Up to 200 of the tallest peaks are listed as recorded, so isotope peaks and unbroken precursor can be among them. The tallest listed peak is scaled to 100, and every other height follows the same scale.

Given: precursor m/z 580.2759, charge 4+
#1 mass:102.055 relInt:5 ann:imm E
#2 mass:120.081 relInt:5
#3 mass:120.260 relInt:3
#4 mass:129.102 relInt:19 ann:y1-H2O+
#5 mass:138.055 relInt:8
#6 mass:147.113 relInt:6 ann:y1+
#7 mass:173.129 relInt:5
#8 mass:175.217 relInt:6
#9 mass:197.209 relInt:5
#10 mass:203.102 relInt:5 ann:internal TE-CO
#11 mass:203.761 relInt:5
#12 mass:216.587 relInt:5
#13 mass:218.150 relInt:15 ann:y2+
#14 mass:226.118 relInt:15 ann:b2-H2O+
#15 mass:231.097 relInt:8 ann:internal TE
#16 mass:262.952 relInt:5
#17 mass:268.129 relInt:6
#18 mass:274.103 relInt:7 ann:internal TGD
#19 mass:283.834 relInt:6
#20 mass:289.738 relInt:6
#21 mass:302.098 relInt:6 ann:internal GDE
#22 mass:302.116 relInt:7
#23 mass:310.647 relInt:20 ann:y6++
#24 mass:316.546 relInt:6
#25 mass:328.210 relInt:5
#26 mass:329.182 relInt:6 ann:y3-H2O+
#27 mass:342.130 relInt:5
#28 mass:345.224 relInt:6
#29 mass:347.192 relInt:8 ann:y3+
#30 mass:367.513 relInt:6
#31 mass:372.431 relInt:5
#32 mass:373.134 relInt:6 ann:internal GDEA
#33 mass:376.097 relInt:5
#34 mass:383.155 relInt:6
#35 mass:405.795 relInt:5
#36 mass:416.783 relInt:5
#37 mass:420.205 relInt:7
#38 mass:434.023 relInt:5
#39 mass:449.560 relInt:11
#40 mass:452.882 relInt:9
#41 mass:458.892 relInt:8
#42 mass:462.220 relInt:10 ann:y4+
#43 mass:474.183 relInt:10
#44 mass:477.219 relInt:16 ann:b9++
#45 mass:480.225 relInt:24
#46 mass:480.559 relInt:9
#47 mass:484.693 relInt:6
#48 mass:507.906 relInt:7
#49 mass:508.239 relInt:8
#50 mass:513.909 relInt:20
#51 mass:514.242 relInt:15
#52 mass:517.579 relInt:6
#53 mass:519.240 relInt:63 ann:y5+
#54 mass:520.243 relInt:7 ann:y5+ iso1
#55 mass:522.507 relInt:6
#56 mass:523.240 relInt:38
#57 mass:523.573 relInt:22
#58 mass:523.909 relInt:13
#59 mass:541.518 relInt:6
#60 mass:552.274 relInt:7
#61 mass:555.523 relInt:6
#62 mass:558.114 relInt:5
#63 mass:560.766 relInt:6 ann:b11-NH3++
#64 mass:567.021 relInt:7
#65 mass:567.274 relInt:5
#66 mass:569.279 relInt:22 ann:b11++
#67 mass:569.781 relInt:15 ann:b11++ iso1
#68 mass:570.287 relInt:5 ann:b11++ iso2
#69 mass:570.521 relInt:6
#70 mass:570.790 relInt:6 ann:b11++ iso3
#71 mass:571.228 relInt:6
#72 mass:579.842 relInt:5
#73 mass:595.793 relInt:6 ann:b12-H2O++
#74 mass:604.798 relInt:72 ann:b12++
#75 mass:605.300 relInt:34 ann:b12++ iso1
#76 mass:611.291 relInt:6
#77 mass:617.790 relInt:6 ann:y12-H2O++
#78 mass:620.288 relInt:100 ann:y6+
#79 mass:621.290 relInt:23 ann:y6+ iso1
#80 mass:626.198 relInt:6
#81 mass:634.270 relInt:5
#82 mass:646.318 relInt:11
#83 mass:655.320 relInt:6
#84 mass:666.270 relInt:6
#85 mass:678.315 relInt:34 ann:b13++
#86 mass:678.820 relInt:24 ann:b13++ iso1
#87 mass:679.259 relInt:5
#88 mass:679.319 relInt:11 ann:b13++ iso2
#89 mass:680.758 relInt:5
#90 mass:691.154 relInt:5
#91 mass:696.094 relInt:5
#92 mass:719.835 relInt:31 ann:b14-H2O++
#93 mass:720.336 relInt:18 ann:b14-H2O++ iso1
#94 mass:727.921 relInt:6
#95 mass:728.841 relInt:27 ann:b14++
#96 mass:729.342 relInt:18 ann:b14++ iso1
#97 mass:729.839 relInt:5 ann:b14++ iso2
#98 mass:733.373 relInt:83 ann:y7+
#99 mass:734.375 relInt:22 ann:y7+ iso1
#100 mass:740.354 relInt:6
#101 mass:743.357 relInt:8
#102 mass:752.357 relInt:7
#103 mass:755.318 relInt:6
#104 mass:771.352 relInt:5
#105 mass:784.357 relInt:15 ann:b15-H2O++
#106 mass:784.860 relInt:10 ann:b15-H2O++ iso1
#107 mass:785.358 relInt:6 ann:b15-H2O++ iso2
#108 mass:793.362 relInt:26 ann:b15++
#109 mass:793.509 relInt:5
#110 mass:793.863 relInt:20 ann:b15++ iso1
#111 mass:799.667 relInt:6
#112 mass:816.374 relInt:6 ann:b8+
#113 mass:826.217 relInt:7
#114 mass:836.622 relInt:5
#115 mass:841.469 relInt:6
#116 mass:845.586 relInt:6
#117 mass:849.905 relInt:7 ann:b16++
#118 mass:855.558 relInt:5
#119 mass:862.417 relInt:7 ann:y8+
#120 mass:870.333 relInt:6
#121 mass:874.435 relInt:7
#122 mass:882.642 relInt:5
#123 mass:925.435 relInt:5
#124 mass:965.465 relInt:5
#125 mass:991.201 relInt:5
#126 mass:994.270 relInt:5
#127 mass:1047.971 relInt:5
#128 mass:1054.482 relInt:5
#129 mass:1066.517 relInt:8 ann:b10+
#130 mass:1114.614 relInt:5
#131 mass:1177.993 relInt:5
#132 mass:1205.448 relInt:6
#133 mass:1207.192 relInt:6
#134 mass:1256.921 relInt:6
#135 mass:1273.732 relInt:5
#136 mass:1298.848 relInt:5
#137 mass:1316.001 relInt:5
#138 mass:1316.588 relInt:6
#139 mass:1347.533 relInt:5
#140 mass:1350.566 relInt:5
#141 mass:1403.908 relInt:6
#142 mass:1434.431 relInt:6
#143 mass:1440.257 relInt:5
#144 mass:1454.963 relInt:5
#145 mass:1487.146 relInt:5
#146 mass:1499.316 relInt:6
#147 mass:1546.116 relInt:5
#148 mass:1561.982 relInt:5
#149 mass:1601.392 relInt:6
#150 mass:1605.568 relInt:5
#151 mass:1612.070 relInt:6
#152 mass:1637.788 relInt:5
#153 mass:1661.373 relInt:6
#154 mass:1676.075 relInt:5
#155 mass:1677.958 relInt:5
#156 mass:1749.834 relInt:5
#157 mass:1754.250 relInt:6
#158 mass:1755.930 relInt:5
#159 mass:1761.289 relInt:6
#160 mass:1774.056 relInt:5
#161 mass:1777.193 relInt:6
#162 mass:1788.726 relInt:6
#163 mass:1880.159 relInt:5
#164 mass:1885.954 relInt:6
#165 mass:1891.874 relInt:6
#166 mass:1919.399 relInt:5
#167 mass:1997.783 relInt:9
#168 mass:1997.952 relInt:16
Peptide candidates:
1. DKGGLSEEHLAAM[+15.9949]TEITGDEAK (99%)
Formula: C95H156N26O39S
Calculated mass: 2317.0744 Da
Precursor error: +0.1 ppm
Matched intensity: 52%
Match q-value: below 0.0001
Protein match: Nucleolar protein 56 (CHLRE_12g525200v5, A0A2K3D4E7)
Taxon: Chlamydomonas reinhardtii
Stretches of unproven order: D1-E8

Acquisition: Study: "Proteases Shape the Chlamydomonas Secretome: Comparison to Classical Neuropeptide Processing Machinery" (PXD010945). Source species: Chlamydomonas reinhardtii. The sample: material: soluble secretome of mating gametes; extract: SDS-PAGE gel slice, tryptic digest. Proteolytic enzyme: trypsin. Spectrometer: Orbitrap Fusion.